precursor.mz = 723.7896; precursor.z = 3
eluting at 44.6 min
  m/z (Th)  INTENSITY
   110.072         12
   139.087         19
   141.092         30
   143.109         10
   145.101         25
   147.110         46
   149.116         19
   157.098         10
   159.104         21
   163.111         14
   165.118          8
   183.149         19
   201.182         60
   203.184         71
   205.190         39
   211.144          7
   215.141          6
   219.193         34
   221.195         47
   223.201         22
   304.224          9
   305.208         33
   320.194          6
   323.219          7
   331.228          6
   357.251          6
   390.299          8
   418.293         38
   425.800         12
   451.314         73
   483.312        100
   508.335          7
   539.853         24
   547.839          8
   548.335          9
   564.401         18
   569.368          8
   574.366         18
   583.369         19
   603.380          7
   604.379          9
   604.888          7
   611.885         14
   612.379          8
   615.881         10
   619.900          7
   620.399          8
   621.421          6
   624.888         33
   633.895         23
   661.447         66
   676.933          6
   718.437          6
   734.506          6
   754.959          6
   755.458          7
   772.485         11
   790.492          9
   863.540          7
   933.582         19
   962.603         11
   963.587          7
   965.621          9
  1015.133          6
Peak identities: y(1) +K(itraq8) 451.314; y(2) +L 564.401; y(3) +P 661.447; y(3)++ 331.228; y(4) +E 790.492; b(1) +(itraq8)-I 418.293; b(2)++ +K(itraq8) 425.800; b(3) +D 965.621; b(3)++ 483.312; b(4)++ +L 539.853; b(5)++ +S 583.369; b(6)++ +T 633.895; b(8)++ +IE 754.959; y(4)-H2O 772.485; b(5)-H2O++ 574.366; b(6)-H2O++ 624.888; a(1) 390.299; tag ion 305.208; b(8)++ 13C 755.458
Candidate: (itraq8)-IK(itraq8)DLSTIEPLK(itraq8) (prob. 65%) / (itraq8)-LK(itraq8)DISTLEPLK(itraq8) (prob. 35%)
Measured neutral mass: 2168.347 Da

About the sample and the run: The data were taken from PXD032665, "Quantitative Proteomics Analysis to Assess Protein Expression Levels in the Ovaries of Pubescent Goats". The sample is from Capra hircus. Sample details: strain: Anhui white goat; material: ovary; itraq mix: prepubertal and pubertal ovaries. Cleavage enzyme: trypsin. The instrument used was Q Exactive HF.